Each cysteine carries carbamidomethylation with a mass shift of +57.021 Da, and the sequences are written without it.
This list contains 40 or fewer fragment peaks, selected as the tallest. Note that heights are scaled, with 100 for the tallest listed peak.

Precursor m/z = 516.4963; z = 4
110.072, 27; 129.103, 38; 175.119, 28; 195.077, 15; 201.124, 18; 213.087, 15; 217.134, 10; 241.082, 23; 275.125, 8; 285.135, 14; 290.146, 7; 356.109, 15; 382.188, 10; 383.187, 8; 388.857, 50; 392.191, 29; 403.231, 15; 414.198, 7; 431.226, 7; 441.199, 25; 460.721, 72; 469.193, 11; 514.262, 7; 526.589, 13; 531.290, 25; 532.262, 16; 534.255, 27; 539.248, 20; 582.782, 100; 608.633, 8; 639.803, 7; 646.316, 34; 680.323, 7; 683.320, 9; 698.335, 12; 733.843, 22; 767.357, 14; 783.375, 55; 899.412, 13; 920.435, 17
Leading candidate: [Gln->pyro-Glu]-QEDIKTSNPFHHDQLDR
How sure: confident
Mods: cyclisation to pyroglutamate on the N-terminus
Mass error: +2.7 ppm
From protein: Cyclin-dependent kinase 19 (CDK19, Q9BWU1)
Residues: 238-254
Stretches of unproven order: Q1-E2
Matched peaks: 175.119: y1 | 290.146: y2 | 403.231: y3 | 531.290: y4 | 646.316: y5 | 783.375: y6 | 392.191: y6²⁺ | 920.435: y7 | 460.721: y7²⁺ | 534.255: y8²⁺ | 582.782: y9²⁺ | 388.857: y9³⁺ | 639.803: y10²⁺ | 683.320: y11²⁺ | 733.843: y12²⁺ | 532.262: y13³⁺ | 241.082: b2 | 356.109: b3 | 469.193: b4 | 698.335: b6 | 899.412: b8 | 514.262: y4-NH3 | 383.187: y6-H2O²⁺ | 680.323: b6-H2O | 767.357: b7-H2O | 213.087: a2 | 441.199: a4 | 275.125: int(HH) | 285.135: int(FH) | 382.188: int(PFH) | 431.226: int(KTSN) | 110.072: imm(H)

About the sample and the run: Species: Homo sapiens. Protein digestion was performed with trypsin. Dissociation method: HCD.